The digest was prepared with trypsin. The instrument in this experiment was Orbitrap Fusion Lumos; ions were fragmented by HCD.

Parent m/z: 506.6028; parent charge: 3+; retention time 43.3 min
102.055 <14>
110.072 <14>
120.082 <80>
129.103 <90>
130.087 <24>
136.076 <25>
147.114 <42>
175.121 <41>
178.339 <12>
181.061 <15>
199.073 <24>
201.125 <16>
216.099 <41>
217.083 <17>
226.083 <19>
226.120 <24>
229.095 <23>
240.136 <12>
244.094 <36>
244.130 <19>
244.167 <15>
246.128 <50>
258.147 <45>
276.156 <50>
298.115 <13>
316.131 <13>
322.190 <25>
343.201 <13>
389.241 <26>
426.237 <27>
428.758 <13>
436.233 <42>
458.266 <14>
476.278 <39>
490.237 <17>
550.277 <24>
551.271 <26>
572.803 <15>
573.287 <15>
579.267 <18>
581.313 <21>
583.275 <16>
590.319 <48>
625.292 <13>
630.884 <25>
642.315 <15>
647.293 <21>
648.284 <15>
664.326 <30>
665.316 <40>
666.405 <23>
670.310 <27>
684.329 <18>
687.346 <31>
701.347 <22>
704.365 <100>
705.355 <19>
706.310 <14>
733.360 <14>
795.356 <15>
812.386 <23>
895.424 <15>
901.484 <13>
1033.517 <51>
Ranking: {"NEIKDTLNNSIEK": "99%"}
Modifications: none
Molecular formula: C63H108N18O25
Precursor error: +8.7 ppm
Matched intensity: 46%
Bonds covered: 10 of 12
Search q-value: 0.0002
Measured neutral mass: 1516.787 Da
Order not fixed by the main ion series: N1-E2, D5-T6
Marked peaks: 102.055 [immonium E]; 129.103 [y1-H2O]; 130.087 [y1-NH3]; 147.114 [y1]; 216.099 [a2]; 226.083 [b2-H2O]; 244.094 [b2]; 258.147 [y2-H2O]; 276.156 [y2]; 389.241 [y3]; 458.266 [y4-H2O]; 476.278 [y4]; 572.803 [y10-NH3++]; 573.287 [y5-NH3]; 581.313 [y10++]; 583.275 [b5-NH3]; 590.319 [y5]; 684.329 [b6-NH3]; 687.346 [y6-NH3]; 701.347 [b6]; 704.365 [y6]; 901.484 [y8-NH3]; 1033.517 [y9]